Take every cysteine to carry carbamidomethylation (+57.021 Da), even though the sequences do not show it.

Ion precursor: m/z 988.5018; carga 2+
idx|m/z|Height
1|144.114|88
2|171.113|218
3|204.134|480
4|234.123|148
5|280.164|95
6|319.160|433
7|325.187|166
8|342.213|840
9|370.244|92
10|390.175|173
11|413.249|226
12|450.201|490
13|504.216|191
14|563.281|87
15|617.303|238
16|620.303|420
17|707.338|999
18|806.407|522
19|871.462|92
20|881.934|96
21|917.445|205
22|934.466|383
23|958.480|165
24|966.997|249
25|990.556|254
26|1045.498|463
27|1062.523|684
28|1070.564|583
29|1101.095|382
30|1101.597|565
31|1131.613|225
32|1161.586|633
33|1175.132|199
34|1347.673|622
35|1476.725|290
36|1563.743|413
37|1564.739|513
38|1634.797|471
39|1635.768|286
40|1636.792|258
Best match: [Carbamyl]-GLKASEWVQQVSGLMDGK, probability 75% or GLK[Carbamyl]ASEWVQQVSGLMDGK, probability 25%
Protein: Alanine--tRNA ligase, cytoplasmic (AARS1, P49588)
Peaks accounted for (best match):
171.11: int(GL)
204.13: y2
319.16: y3
325.19: b3-NH3
342.21: b3
413.25: b4
450.20: y4
563.28: y5
620.30: y6
707.34: y7
806.41: y8
881.93: y16^2
917.45: y9-NH3
934.47: y9
1045.50: y10-NH3
1062.52: y10
1161.59: y11
1347.67: y12
1476.73: y13
1563.74: y14
1564.74: y14 isotope
1634.80: y15

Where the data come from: Sample species: Homo sapiens. The sample: strain: LoVo. The sample was digested using trypsin. Peptide fragmentation: HCD.